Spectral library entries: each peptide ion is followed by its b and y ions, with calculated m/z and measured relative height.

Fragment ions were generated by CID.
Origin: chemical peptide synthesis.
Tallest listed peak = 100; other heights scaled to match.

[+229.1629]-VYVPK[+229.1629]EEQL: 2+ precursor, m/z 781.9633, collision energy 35
329.24 | 27 = b1 / 389.20 | 2 = y3 / 486.78 | 2 = y6^2+ / 492.30 | 47 = b2 / 523.34 | 8 = b5^2+ / 536.32 | 1 = y7^2+ / 587.87 | 27 = b6^2+ / 591.37 | 48 = b3 / 617.85 | 18 = y8^2+ / 652.39 | 55 = b7^2+ /
688.42 | 2 = b4 / 716.42 | 37 = b8^2+ / 875.50 | 3 = y5 / 972.56 | 100 = y6 / 1045.68 | 1 = b5 / 1071.62 | 21 = y7 / 1174.72 | 2 = b6 / 1234.69 | 46 = y8

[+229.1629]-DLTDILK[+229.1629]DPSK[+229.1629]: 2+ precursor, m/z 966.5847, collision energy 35
345.20 | 3 = b1 / 376.28 | 10 = y1 / 458.28 | 2 = b2 / 463.31 | 3 = y2 / 559.33 | 6 = b3 / 560.36 | 98 = y3 / 629.39 | 2 = b7^2+ / 629.91 | 14 = y7^2+ / 674.36 | 26 = b4 / 675.39 | 10 = y4 /
686.91 | 27 = b8^2+ / 778.95 | 2 = b10^2+ / 787.44 | 8 = b5 / 794.49 | 25 = y10^2+ / 900.52 | 6 = b6 / 1032.65 | 6 = y5 / 1145.73 | 7 = y6 / 1257.78 | 10 = b7 / 1258.81 | 16 = y7 / 1372.81 | 100 = b8 /
1373.84 | 47 = y8 / 1474.89 | 1 = y9 / 1556.89 | 1 = b10 / 1587.97 | 2 = y10

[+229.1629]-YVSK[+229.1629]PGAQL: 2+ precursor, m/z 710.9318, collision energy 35
260.16 | 1 = y2 / 393.23 | 23 = b1 / 465.28 | 1 = y7^2+ / 468.80 | 32 = b4^2+ / 485.27 | 28 = y5 / 492.30 | 17 = b2 / 517.33 | 2 = b5^2+ / 545.84 | 14 = b6^2+ / 579.33 | 11 = b3 / 581.36 | 42 = b7^2+ /
645.38 | 100 = b8^2+ / 842.53 | 8 = y6 / 929.56 | 28 = y7 / 936.59 | 35 = b4 / 1028.63 | 26 = y8 / 1161.70 | 3 = b7

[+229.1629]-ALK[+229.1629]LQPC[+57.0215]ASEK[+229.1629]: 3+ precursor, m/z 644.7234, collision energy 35
301.21 | 4 = b1 / 376.28 | 7 = y1 / 386.28 | 7 = b3^2+ / 414.29 | 2 = b2 / 442.82 | 13 = b4^2+ / 460.74 | 9 = y6^2+ / 505.32 | 4 = y2 / 506.85 | 100 = b5^2+ / 555.38 | 2 = b6^2+ / 581.31 | 2 = y8^2+ /
592.35 | 16 = y3 / 635.39 | 8 = b7^2+ / 663.39 | 9 = y4 / 670.91 | 3 = b8^2+ / 714.43 | 4 = b9^2+ / 759.94 | 5 = y9^2+ / 771.55 | 3 = b3 / 778.95 | 4 = b10^2+ / 816.48 | 9 = y10^2+ / 823.42 | 5 = y5 /
884.63 | 3 = b4 / 920.47 | 46 = y6 / 1012.69 | 11 = b5 / 1048.53 | 1 = y7 / 1161.61 | 2 = y8

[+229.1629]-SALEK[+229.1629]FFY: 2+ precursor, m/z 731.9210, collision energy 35
317.20 | 9 = b1 / 329.15 | 1 = y2 / 388.24 | 13 = b2 / 494.32 | 46 = b5^2+ / 501.32 | 15 = b3 / 567.85 | 98 = b6^2+ / 630.37 | 29 = b4 / 641.38 | 100 = b7^2+ / 833.48 | 31 = y4 / 962.52 | 16 = y5 /
987.62 | 2 = b5 / 1075.60 | 14 = y6 / 1134.69 | 3 = b6 / 1146.64 | 15 = y7